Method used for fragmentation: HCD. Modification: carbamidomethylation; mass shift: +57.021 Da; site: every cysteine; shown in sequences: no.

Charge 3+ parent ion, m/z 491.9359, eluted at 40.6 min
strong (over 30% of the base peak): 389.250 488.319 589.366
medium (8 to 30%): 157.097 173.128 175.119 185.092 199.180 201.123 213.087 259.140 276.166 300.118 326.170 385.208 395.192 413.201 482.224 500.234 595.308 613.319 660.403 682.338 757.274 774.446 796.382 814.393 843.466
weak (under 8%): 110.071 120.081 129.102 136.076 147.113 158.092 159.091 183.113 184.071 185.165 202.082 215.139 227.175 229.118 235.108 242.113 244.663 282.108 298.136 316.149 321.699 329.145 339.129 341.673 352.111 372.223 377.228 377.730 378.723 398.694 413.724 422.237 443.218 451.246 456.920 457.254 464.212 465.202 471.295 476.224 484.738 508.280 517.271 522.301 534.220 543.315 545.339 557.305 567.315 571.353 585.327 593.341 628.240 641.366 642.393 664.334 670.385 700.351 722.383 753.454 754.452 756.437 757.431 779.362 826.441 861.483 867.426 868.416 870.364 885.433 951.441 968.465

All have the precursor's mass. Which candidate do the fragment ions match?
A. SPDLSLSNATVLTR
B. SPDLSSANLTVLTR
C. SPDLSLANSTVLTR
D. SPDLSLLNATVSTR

Choice A (SPDLSLSNATVLTR).

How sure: 99%
Assignments: 157.097 a2, 158.092 y1-NH3, 173.128 internal-LS-CO, 175.119 y1, 183.113 internal-LS-H2O, 184.071 internal-SN-H2O, 185.092 b2, 201.123 internal-LS, 202.082 internal-SN, 213.087 internal-PD, 215.139 internal-LT, 229.118 internal-DL, 244.663 y4++, 259.140 y2-NH3, 276.166 y2, 282.108 b3-H2O, 300.118 b3, 316.149 internal-DLS, 321.699 y6-H2O++, 326.170 internal-PDL, 372.223 y3-NH3, 378.723 y7-H2O++, 385.208 a4, 389.250 y3, 395.192 b4-H2O, 413.201 b4, 422.237 y8-H2O++, 471.295 y4-NH3, 482.224 b5-H2O, 488.319 y4, 500.234 b5, 571.353 y5-H2O, 585.327 a6, 589.366 y5, 595.308 b6-H2O, 613.319 b6, 642.393 y6-H2O, 660.403 y6, 682.338 b7-H2O, 700.351 b7, 756.437 y7-H2O, 774.446 y7, 796.382 b8-H2O, 814.393 b8, 843.466 y8-H2O, 861.483 y8, 867.426 b9-H2O, 885.433 b9, 968.465 b10-H2O